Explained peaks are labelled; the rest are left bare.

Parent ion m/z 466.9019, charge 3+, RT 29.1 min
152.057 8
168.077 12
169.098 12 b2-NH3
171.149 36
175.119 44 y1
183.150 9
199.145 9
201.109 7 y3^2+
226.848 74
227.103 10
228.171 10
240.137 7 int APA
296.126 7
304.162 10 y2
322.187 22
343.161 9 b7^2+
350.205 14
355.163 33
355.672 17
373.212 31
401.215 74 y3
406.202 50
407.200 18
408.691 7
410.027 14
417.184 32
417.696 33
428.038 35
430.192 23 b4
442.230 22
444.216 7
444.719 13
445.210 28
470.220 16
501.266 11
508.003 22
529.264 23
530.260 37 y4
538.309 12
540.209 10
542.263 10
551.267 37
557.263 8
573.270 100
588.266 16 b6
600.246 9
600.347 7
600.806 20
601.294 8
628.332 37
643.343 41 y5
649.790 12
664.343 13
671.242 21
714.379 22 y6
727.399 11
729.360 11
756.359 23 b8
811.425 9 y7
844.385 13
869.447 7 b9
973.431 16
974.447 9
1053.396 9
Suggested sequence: GKDESAPALEPER
Reliability: firm
Chemical formula: C58H95N17O23
Calculated monoisotopic mass: 1397.6787 Da
Organism: Escherichia coli
Residues the ladder does not order: G1-E4, S5-A6

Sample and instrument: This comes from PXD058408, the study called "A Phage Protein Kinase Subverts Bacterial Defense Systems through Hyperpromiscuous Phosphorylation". Species: Escherichia coli. The study asks how the T7 phage kinase (T7K, gene 0.7) counteracts bacterial defences, using phosphoproteomics of E. coli infected with wild-type T7 and kinase mutants, other phages, or carrying defence systems. The design includes uninfected controls, kinase knockout and catalytic-dead T7 mutants, time courses, and three biological replicates per infection state. The sample: material: cells. Peptides were produced with trypsin as the protease. The experiment used HCD for fragmentation.